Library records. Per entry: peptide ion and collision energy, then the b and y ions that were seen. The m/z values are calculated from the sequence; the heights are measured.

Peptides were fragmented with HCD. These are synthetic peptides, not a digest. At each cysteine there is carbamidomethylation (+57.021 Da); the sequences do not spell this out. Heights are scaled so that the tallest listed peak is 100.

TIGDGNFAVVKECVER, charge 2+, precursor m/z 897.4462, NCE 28
mass=175.119;height=15 [y(1)]
mass=215.139;height=15 [b(2)]
mass=563.261;height=15 [y(4)]
mass=692.303;height=31 [y(5)]
mass=704.356;height=69 [y(12)²⁺]
mass=761.870;height=15 [y(13)²⁺]
mass=790.380;height=100 [y(14)²⁺]
mass=820.398;height=46 [y(6)]
mass=846.922;height=15 [y(15)²⁺]
mass=875.426;height=15 [b(9)]
mass=919.467;height=62 [y(7)]
mass=1018.535;height=46 [y(8)]
mass=1089.572;height=54 [y(9)]
mass=1236.641;height=23 [y(10)]
mass=1407.705;height=8 [y(12)]
mass=1579.753;height=31 [y(14)]

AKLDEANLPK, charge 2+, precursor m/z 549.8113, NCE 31
mass=147.113;height=41 [y(1)]
mass=200.139;height=73 [b(2)]
mass=244.166;height=95 [y(2)]
mass=313.223;height=22 [b(3)]
mass=357.250;height=11 [y(3)]
mass=428.250;height=9 [b(4)]
mass=450.245;height=2 [y(8)²⁺]
mass=514.293;height=46 [y(9)²⁺]
mass=542.330;height=13 [y(5)]
mass=557.293;height=4 [b(5)]
mass=628.330;height=9 [b(6)]
mass=671.372;height=22 [y(6)]
mass=742.373;height=7 [b(7)]
mass=786.399;height=54 [y(7)]
mass=855.457;height=14 [b(8)]
mass=899.483;height=100 [y(8)]

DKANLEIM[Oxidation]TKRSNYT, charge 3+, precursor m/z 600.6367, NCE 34
mass=120.066;height=42 [y(1)]
mass=244.129;height=63 [b(2)]
mass=283.129;height=17 [y(2)]
mass=315.166;height=37 [b(3)]
mass=336.172;height=7 [b(6)²⁺]
mass=384.704;height=7 [y(6)²⁺]
mass=429.209;height=19 [b(4)]
mass=435.227;height=9 [y(7)²⁺]
mass=508.745;height=9 [y(8)²⁺]
mass=542.293;height=19 [b(5)]
mass=565.287;height=40 [y(9)²⁺]
mass=629.808;height=27 [y(10)²⁺]
mass=640.305;height=42 [y(5)]
mass=671.336;height=36 [b(6)]
mass=686.350;height=38 [y(11)²⁺]
mass=702.369;height=12 [b(12)²⁺]
mass=743.372;height=53 [y(12)²⁺]
mass=759.391;height=12 [b(13)²⁺]
mass=768.400;height=33 [y(6)]
mass=778.891;height=100 [y(13)²⁺]
mass=784.420;height=13 [b(7)]
mass=869.448;height=65 [y(7)]
mass=1016.483;height=35 [y(8)]
mass=1129.567;height=17 [y(9)]
mass=1258.610;height=10 [y(10)]